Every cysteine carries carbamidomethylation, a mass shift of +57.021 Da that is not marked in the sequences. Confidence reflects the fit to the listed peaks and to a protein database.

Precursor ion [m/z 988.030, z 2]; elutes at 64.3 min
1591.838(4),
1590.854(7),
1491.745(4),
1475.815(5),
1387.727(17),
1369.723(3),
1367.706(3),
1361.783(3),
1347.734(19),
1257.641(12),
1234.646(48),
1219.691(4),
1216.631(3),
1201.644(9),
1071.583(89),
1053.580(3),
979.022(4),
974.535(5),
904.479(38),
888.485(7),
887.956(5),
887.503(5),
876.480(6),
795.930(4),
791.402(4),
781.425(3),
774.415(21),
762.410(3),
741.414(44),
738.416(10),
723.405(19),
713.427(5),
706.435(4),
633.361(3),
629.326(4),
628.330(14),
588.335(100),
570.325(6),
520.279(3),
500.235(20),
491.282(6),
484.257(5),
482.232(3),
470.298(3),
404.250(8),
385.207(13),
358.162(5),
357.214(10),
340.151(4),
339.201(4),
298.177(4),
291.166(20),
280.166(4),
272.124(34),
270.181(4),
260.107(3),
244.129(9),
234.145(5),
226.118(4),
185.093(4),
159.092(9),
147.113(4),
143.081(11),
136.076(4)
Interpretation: AAELDKLYPSLWPSIGSK
Estimated confidence: high
PTMs: none
Formula: C92H143N21O27
Monoisotopic mass: 1974.0462 Da
Intensity explained: 89%
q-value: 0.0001
Organism: Psylliodes chrysocephalus
Residues the ladder does not order: none
Fragment ions: imm. Y = 136.08; b2 = 143.08; y1 = 147.11; imm. W = 159.09; int PS = 185.09; y2 = 234.15; a3 = 244.13; b3 = 272.12; int PSL-H2O = 280.17; y3 = 291.17; int PSL = 298.18; int ELD-H2O = 340.15; a4 = 357.21; int ELD = 358.16; b4 = 385.21; y4 = 404.25; int LDKL = 470.30; int PSLW = 484.26; y5 = 491.28; b5 = 500.24; int DKLY = 520.28; y6-H2O = 570.33; y6 = 588.34; b6 = 628.33; b7-H2O = 723.41; y13++ = 738.42; b7 = 741.41; y7 = 774.42; y14++ = 795.93; a8 = 876.48; y8 = 887.50; b8 = 904.48; y9 = 974.54; precursor-H2O++ = 979.02; y10-H2O = 1053.58; y10 = 1071.58; b11 = 1201.64; y11-H2O = 1216.63; y11 = 1234.65; y12 = 1347.73; b12-H2O = 1369.72; b12 = 1387.73; y13 = 1475.82; y14 = 1590.85

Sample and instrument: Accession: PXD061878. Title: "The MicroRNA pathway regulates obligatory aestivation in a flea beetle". The sample is from Psylliodes chrysocephalus. Whole bodies of four females pooled, urea/thiourea extraction, chloroform/methanol precipitation, trypsin digestion in RapiGest, C18 StageTip cleanup; nano-LC reversed phase on Q Exactive HF, data-dependent top-10 HCD, label-free quantification in MaxQuant. The sample: material: whole body, adult females (pool of 4). Peptides were generated by digestion with trypsin. The method of fragmentation was HCD.